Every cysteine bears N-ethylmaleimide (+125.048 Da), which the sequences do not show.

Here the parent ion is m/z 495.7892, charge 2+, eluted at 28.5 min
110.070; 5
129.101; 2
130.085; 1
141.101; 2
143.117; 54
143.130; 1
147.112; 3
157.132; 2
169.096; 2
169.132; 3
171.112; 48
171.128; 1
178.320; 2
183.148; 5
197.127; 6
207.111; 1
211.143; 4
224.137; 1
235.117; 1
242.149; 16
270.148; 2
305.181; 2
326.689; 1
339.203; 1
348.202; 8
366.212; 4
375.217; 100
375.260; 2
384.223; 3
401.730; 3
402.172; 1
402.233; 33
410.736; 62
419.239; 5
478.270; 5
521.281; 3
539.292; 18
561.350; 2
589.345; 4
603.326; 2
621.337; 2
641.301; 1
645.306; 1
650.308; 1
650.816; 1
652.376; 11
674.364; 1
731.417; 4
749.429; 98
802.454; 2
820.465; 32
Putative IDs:
1) GLAPLHPGTK, probability 99%
Modifications: none
Molecular formula: C45H75N13O12
Mass error: -2.0 ppm
Order not fixed by the main ion series: G1-L2, G8-T9
What each peak is: 147.11 [y(1)], 305.18 [y(3)], 402.23 [y(4)], 539.29 [y(5)], 270.15 [y(5)++], 652.38 [y(6)], 326.69 [y(6)++], 749.43 [y(7)], 375.22 [y(7)++], 820.47 [y(8)], 410.74 [y(8)++], 171.11 [b(2)], 242.15 [b(3)], 339.20 [b(4)], 589.35 [b(6)], 129.10 [y(1)-H2O], 130.09 [y(1)-NH3], 384.22 [y(4)-H2O], 521.28 [y(5)-H2O], 731.42 [y(7)-H2O], 366.21 [y(7)-H2O++], 802.45 [y(8)-H2O], 401.73 [y(8)-H2O++], 224.14 [b(3)-H2O], 143.12 [a(2)], 561.35 [a(6)], 141.10 [AP-CO internal], 169.10 [AP internal], 183.15 [PL-CO internal], 211.14 [PL internal], 235.12 [HP internal], 348.20 [PLH internal], 419.24 [APLH internal], 603.33 [PLHPGT internal], 110.07 [Imm-H]

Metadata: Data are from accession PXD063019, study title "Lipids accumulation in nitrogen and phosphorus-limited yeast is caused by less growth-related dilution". The study's record names Yarrowia lipolytica and Rhodotorula toruloides. Recorded for this sample: strain: IFO0880; material: cells; method: label-free data-dependent acquisition, Orbitrap Fusion Lumos. Cleaved with trypsin. These are HCD spectra.